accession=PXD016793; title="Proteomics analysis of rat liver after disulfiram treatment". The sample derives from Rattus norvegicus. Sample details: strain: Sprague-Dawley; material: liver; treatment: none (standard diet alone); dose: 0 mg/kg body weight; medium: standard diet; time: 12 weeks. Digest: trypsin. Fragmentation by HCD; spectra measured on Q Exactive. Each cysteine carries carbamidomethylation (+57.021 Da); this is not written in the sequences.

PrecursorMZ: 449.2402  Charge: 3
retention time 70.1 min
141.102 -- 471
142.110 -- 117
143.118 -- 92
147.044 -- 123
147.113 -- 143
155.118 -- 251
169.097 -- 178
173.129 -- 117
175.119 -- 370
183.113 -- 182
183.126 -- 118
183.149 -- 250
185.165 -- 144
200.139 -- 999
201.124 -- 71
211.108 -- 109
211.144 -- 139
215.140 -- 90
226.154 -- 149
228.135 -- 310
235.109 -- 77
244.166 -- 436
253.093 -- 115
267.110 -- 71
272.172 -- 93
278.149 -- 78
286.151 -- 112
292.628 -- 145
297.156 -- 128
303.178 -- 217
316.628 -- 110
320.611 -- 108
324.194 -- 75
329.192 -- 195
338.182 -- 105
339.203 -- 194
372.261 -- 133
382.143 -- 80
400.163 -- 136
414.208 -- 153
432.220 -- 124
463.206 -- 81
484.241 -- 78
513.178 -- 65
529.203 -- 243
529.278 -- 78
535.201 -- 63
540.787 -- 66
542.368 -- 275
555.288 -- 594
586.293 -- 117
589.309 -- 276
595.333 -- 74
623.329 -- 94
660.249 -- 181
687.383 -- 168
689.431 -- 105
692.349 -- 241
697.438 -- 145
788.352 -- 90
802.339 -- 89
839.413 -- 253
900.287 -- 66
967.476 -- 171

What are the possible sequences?
APPLQFHPEGPR
Confidence: 0.99

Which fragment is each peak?
175.119 → y1
272.172 → y2
329.192 → y3
555.288 → y5
278.149 → y5^2+
692.349 → y6
839.413 → y7
967.476 → y8
484.241 → y8^2+
540.787 → y9^2+
589.309 → y10^2+
169.097 → b2
586.293 → b11^2+
141.102 → a2
339.203 → internal PLQ
623.329 → internal PLQFH
Looks chimeric with: FDHEMFGLKPK, charge 3, m/z 450.23; its peaks: y1 147.113, y2 244.166, y3 372.261, b3 400.163, b4 529.203, y5 542.368, b5 660.249, y6 689.431